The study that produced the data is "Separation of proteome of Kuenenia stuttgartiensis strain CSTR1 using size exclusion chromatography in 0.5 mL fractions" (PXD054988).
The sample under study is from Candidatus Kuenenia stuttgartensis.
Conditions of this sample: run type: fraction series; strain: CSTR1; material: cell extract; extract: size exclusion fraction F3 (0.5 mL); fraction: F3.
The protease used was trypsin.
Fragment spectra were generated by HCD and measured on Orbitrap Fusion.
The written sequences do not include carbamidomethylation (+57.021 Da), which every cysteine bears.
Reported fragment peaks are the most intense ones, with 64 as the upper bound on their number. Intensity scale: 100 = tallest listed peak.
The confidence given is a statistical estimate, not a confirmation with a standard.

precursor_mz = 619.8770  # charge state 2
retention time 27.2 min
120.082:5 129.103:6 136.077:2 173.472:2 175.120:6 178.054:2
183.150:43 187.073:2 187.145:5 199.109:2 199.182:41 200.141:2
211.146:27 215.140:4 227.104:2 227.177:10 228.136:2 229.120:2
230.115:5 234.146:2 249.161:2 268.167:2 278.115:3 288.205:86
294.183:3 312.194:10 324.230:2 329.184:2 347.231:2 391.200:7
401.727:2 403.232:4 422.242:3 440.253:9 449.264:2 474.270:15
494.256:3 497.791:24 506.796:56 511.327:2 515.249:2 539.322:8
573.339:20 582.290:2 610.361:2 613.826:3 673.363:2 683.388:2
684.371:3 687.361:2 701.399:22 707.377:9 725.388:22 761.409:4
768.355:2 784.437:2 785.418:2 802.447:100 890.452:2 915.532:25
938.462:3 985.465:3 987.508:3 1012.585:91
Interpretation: LIPLTQVADIR
Probability: 99%
Theoretical neutral mass: 1237.7394 Da
Precursor mass error: +0.0 ppm
Matched intensity: 86%
Bond coverage: 9 of 10
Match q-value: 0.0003
Protein match: Cobalt-zinc-cadmium resistance protein CzcA (czcA, Q1Q4X2)
Taxon: Kuenenia stuttgartiensis
Neutral mass: 1237.739 Da
Order taken from the database: none
Peaks accounted for:
120.082:5(unassigned) 129.103:6(unassigned) 136.077:2(unassigned) 173.472:2(unassigned) 175.120:6(y1) 178.054:2(unassigned)
183.150:43(internal IP-CO) 187.073:2(internal AD) 187.145:5(internal LT-CO) 199.109:2(unassigned) 199.182:41(a2) 200.141:2(internal QV-CO)
211.146:27(internal IP) 215.140:4(internal LT) 227.104:2(unassigned) 227.177:10(b2) 228.136:2(internal QV) 229.120:2(internal DI)
230.115:5(internal TQ) 234.146:2(unassigned) 249.161:2(unassigned) 268.167:2(unassigned) 278.115:3(unassigned) 288.205:86(y2)
294.183:3(internal PLT-H2O) 312.194:10(internal PLT) 324.230:2(b3) 329.184:2(internal TQV) 347.231:2(unassigned) 391.200:7(unassigned)
401.727:2(y7^2) 403.232:4(y3) 422.242:3(unassigned) 440.253:9(internal PLTQ) 449.264:2(y8-H2O^2) 474.270:15(y4)
494.256:3(unassigned) 497.791:24(y9-H2O^2) 506.796:56(y9^2) 511.327:2(unassigned) 515.249:2(unassigned) 539.322:8(internal PLTQV)
573.339:20(y5) 582.290:2(unassigned) 610.361:2(internal PLTQVA) 613.826:3(unassigned) 673.363:2(unassigned) 683.388:2(y6-H2O)
684.371:3(y6-NH3) 687.361:2(unassigned) 701.399:22(y6) 707.377:9(unassigned) 725.388:22(unassigned) 761.409:4(unassigned)
768.355:2(unassigned) 784.437:2(y7-H2O) 785.418:2(y7-NH3) 802.447:100(y7) 890.452:2(unassigned) 915.532:25(y8)
938.462:3(unassigned) 985.465:3(unassigned) 987.508:3(unassigned) 1012.585:91(y9)